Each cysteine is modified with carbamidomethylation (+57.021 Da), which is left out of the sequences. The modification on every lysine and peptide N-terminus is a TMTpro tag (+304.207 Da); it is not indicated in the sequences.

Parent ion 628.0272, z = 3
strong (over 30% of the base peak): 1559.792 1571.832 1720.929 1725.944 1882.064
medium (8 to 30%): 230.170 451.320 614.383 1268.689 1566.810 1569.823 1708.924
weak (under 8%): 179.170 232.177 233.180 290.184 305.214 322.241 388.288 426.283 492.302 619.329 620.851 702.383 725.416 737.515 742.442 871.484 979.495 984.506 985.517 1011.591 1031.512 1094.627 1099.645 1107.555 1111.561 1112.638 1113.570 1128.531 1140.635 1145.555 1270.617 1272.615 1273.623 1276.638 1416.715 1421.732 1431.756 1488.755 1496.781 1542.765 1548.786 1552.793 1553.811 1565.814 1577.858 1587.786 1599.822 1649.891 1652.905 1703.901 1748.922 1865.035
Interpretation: KNCEQYK (probable, 90%)
Modifications: only the fixed ones
Monoisotopic mass: 1881.0600 Da
Mass error: -0.1 ppm
Matched intensity: 24%
Bonds covered: 6 of 6
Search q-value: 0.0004
Precursor neutral mass: 1881.060 Da
Order not shown by the fragments: none
Matched peaks: 305.214 = cleaved tag | 426.283 = b2(2+) | 451.320 = y1 | 614.383 = y2 | 725.416 = y3-17 | 737.515 = b1 | 742.442 = y3 | 871.484 = y4 | 1011.591 = b3 | 1031.512 = y5 | 1112.638 = a4 | 1128.531 = y6-17 | 1140.635 = b4 | 1145.555 = y6 | 1268.689 = b5 | 1431.756 = b6 | 1882.064 = prec

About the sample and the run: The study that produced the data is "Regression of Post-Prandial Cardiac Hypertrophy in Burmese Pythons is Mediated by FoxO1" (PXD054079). Origin (species): Python bivittatus. The sample: material: heart ventricle tissue; mixed: pooled feeding timepoints (TMT multiplex). The peptides result from digestion with trypsin. Acquisition was done on Q Exactive HF-X. Note that fragments of known charge are reported as if singly charged.